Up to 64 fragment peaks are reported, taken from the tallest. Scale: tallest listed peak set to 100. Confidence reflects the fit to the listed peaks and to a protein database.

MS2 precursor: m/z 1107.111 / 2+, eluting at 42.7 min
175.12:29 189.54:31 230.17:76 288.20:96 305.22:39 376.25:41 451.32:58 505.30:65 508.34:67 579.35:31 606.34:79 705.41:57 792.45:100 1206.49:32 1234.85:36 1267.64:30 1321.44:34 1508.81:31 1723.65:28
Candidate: (tmtpro)-AETVSPGEVDAMTLGK(tmtpro)
Match probability: 90%
Modified residues: a TMTpro tag on the N-terminus and a TMTpro tag on K16
Intensity explained: 56%
Cleavages seen: 7 of 15
From protein: G protein-regulated inducer of neurite outgrowth 1 (Gprin1, Q3UNH4)
Residues: 491-506
Precursor neutral mass: 2212.207 Da
Order taken from the database: P6-L14
Peak assignments:
- 792.45: b5
- 606.34: b3
- 508.34: y2
- 505.30: b2
- 451.32: y1
- 705.41: b4
- 376.25: b1
- 305.22: whole tag
- 1508.81: y12

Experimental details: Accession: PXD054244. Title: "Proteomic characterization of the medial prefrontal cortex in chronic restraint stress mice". Material from Mus musculus was analysed. Proteolytic enzyme: trypsin. Measured on Orbitrap Fusion Lumos.